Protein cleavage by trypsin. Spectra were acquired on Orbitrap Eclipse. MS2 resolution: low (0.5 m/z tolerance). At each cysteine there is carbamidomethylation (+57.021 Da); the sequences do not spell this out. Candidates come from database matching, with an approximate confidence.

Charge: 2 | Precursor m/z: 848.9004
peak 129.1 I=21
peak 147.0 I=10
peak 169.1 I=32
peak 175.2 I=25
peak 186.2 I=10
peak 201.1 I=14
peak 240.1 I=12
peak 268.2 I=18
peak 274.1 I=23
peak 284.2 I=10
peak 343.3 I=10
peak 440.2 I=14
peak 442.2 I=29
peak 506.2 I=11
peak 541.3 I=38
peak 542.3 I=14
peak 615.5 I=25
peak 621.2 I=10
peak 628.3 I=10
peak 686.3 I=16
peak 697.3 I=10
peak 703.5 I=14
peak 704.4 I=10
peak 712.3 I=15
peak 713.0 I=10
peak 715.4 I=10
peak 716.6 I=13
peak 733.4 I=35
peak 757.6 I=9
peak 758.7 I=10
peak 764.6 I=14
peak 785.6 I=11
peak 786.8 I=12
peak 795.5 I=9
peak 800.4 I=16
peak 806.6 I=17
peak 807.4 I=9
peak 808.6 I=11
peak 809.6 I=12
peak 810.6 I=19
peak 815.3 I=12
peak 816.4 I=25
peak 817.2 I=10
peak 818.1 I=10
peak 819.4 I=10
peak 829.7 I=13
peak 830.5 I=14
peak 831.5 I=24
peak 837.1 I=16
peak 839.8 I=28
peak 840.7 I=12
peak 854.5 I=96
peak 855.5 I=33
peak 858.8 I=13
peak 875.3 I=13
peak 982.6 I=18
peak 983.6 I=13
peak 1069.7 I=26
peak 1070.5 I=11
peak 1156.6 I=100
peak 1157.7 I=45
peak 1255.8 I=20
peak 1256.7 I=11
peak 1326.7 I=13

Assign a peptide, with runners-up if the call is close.
TGDPAVSSQPAAYGGYR
Est. probability: 0.99

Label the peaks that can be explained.
y1 (175.2), b3 (274.1), a4 (343.3), b5 (442.2), b6 (541.3), b6 isotope (542.3), y5 (615.5), b7 (628.3), y6 (686.3), b8-H2O (697.3), b8 (715.4), y7 (757.6), prec-H2O^2+ (839.8), y8 (854.5), y8 isotope (855.5), y9 (982.6), y9 isotope (983.6), y10 (1069.7), y10 isotope (1070.5), y11 (1156.6), y11 isotope (1157.7), y12 (1255.8), y12 isotope (1256.7), y13 (1326.7)

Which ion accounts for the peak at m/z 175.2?
The signal at m/z 175.2 is annotated y1: the last residue (R), charge 1+.

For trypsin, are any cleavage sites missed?
None.

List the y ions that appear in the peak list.
y1, y5, y6, y7, y8, y9, y10, y11, y12 and y13.